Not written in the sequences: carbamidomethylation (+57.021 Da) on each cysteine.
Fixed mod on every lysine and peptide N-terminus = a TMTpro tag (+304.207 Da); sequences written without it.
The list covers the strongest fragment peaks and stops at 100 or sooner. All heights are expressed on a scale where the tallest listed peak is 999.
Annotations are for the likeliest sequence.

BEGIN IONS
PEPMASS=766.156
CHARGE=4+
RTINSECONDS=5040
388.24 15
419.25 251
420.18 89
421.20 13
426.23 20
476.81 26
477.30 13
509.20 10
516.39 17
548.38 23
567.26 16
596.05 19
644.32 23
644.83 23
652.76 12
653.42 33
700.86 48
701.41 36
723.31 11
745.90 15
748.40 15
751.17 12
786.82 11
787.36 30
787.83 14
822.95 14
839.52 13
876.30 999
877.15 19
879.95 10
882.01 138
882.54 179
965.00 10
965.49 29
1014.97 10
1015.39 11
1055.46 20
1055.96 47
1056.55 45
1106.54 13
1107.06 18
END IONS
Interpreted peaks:
419.25,y(3)
420.18,y(3) isotope
476.81,y(5)^2+
700.86,b(11)-18^2+
787.36,y(11)^2+
965.49,y(15)^2+
Best hit: ADEVDTVVGLDAGADDYVTKPFR
Conf.: good
Modified residues: only the fixed ones; Formula: C123[13C]14H215N29[15N]4O45; Intensity explained: 20%; Bonds covered: 4 of 22; Precursor neutral mass: 3060.595 Da

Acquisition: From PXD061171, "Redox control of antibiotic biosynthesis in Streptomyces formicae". The material is from Streptomyces formicae. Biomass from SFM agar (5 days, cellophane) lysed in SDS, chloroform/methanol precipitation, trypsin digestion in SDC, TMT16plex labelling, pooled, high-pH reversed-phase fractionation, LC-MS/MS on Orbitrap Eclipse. Digestion: trypsin. Instrument = Orbitrap Eclipse; fragmentation = CID. Fragment m/z values are accurate only to about 0.5.